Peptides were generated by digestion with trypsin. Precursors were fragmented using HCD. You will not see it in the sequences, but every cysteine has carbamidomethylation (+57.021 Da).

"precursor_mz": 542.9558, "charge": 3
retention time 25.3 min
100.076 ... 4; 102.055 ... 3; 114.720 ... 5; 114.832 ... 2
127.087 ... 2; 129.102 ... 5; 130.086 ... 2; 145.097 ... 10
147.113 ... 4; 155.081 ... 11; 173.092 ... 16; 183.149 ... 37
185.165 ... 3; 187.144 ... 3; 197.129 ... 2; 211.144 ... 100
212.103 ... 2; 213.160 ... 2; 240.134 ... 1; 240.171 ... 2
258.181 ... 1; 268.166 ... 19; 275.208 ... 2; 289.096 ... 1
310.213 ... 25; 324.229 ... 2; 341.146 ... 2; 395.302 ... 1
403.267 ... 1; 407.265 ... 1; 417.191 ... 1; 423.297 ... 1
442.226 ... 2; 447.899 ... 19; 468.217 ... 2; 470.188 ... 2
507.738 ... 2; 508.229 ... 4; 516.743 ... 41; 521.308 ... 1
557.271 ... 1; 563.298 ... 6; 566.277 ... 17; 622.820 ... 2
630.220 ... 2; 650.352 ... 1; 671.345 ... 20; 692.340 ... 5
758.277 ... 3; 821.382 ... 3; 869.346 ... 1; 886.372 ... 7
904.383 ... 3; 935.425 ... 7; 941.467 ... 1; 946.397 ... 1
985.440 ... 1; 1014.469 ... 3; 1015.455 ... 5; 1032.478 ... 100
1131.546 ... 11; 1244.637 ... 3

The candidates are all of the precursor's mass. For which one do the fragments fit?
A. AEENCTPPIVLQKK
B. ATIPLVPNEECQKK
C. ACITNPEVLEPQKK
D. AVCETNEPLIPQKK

B (ATIPLVPNEECQKK). Matches among the b and y ions: 3 for A, 16 for B, 3 for C and 4 for D.

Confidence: high, 99%
Matched peaks: 102.055 = E immonium, 129.102 = y1-H2O, 130.086 = y1-NH3, 145.097 = a2, 147.113 = y1, 155.081 = b2-H2O, 173.092 = b2, 183.149 = int. IP-CO, 185.165 = int. LV-CO, 197.129 = int. VP, 211.144 = int. IP, 212.103 = int. PN, 213.160 = int. LV, 258.181 = a3, 268.166 = b3-H2O, 275.208 = y2, 289.096 = int. CQ, 310.213 = int. PLV, 324.229 = int. IPL, 341.146 = int. PNE, 403.267 = y3, 407.265 = int. PLVP, 417.191 = int. CQK, 423.297 = int. IPLV, 447.899 = y11+++, 468.217 = y7++, 470.188 = int. PNEE, 507.738 = y8-H2O++, 508.229 = y8-NH3++, 516.743 = y8++, 521.308 = int. PLVPN, 557.271 = y9-H2O++, 563.298 = y4, 566.277 = y9++, 622.820 = y10++, 630.220 = int. PNEEC, 650.352 = int. PLVPNE, 671.345 = y11++, 692.340 = y5, 758.277 = int. PNEECQ, 821.382 = y6, 935.425 = y7, 1014.469 = y8-H2O, 1015.455 = y8-NH3, 1032.478 = y8, 1131.546 = y9, 1244.637 = y10